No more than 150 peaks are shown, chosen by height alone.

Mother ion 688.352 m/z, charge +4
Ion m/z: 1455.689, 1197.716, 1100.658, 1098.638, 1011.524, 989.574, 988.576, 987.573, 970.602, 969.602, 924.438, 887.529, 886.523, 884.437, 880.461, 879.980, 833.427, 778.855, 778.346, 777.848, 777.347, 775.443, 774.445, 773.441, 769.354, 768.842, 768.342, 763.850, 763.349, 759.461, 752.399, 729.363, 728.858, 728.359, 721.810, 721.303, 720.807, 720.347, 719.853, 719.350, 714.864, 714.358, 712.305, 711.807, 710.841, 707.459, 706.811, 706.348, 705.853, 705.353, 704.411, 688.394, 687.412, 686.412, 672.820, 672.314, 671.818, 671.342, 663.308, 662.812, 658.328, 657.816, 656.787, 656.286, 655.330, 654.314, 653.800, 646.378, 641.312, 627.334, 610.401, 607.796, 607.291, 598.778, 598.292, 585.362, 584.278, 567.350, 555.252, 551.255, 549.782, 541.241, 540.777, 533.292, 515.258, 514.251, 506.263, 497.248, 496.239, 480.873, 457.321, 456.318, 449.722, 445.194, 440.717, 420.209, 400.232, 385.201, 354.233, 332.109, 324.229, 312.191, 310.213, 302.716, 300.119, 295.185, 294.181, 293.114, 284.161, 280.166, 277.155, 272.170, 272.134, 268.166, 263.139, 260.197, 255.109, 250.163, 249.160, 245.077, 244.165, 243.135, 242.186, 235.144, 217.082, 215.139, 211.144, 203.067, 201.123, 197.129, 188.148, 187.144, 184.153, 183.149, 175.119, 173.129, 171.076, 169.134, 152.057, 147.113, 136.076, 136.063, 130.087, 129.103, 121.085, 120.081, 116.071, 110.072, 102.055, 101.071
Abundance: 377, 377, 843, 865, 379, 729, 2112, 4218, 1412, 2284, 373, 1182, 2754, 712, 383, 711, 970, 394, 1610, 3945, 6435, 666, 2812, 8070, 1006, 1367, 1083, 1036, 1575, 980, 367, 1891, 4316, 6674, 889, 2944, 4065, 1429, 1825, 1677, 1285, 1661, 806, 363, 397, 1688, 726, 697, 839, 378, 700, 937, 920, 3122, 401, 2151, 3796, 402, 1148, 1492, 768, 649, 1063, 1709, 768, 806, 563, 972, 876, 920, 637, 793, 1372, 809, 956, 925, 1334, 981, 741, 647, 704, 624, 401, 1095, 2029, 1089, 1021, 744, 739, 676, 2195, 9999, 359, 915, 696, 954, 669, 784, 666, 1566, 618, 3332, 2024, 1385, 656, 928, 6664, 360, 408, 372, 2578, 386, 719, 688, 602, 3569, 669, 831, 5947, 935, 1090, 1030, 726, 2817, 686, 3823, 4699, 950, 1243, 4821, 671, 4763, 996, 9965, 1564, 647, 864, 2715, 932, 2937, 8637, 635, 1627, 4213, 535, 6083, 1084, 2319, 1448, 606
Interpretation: DRKDS[Phospho]GKELSDELPITLSTEPVIK
Chance of being right: 98%
Could also be: nothing close
Mods: phosphorylation on S5
Formula: C115H197N30O45P
Bond coverage: 16 of 23
Peak annotations: {"147.113": "y1", "260.197": "y2", "456.318": "y4", "585.362": "y5", "686.412": "y6", "773.441": "y7", "886.523": "y8", "987.573": "y9", "1100.658": "y10", "1197.716": "y11", "272.134": "b2", "400.232": "b3", "515.258": "b4", "555.252": "b9++", "656.286": "b11++", "720.807": "b12++", "480.873": "b12+++", "777.347": "b13++", "129.103": "y1-H2O", "130.087": "y1-NH3", "242.186": "y2-H2O", "567.350": "y5-H2O", "255.109": "b2-NH3", "497.248": "b4-H2O", "584.278": "b5-H3PO4", "385.201": "b7-H3PO4++", "449.722": "b8-H3PO4++", "1011.524": "b9-H3PO4", "506.263": "b9-H3PO4++", "549.782": "b10-H3PO4++", "607.291": "b11-H3PO4++", "671.818": "b12-H3PO4++", "711.807": "b12-H2O++", "728.359": "b13-H3PO4++", "768.342": "b13-H2O++", "768.842": "b13-NH3++", "833.427": "b15-H3PO4++", "294.181": "int(PIT-H2O)", "310.213": "int(PVI)", "312.191": "int(PIT)", "324.229": "int(LPI)", "332.109": "int(SDE)", "445.194": "int(ELSD)", "102.055": "immonium E", "295.185": "int(PIT-H2O) 13C", "457.321": "y4 13C", "607.796": "b11-H3PO4++ 13C", "656.787": "b11++ 13C", "672.314": "b12-H3PO4++ 13C", "672.820": "b12-H3PO4++ 13C2", "687.412": "y6 13C", "721.303": "b12++ 13C", "721.810": "b12++ 13C2", "728.858": "b13-H3PO4++ 13C", "729.363": "b13-H3PO4++ 13C2", "769.354": "b13-NH3++ 13C", "774.445": "y7 13C", "775.443": "y7 13C2", "777.848": "b13++ 13C", "778.346": "b13++ 13C2", "778.855": "b13++ 13C3", "887.529": "y8 13C", "988.576": "y9 13C", "989.574": "y9 13C2"}

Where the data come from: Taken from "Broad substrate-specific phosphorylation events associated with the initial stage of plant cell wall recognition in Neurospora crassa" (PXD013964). The sample originates from Neurospora crassa. Acquisition was done on Q Exactive.